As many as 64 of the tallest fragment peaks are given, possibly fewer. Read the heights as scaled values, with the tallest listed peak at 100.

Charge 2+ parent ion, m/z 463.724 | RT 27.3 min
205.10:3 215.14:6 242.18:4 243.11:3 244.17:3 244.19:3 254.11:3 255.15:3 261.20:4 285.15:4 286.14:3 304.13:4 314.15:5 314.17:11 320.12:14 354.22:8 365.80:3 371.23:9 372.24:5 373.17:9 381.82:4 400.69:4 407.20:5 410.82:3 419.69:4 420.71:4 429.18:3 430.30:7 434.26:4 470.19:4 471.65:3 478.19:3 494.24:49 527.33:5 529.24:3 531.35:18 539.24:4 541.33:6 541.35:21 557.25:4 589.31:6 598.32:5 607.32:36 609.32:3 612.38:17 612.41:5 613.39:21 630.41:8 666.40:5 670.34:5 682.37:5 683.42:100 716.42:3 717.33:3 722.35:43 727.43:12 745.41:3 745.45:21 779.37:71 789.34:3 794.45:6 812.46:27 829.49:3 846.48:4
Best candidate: FGDLSMTR - almost certain, 99%
Modifications: none; Chemical formula: C39H63N11O13S; Measured neutral mass: 925.433 Da; Order taken from the database: M6-R8
Fragment assignments: 205.10 b2, 286.14 internal GDL, 320.12 b3, 407.20 y3, 494.24 y4, 589.31 y5-H2O, 607.32 y5, 722.35 y6, 779.37 y7

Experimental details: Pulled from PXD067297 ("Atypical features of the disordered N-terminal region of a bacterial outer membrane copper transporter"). Sample species: Caulobacter vibrioides NA1000. Experimental condition: strain: NA1000; medium: PYE. Digestion of the proteins employed trypsin. Data acquired on timsTOF Pro.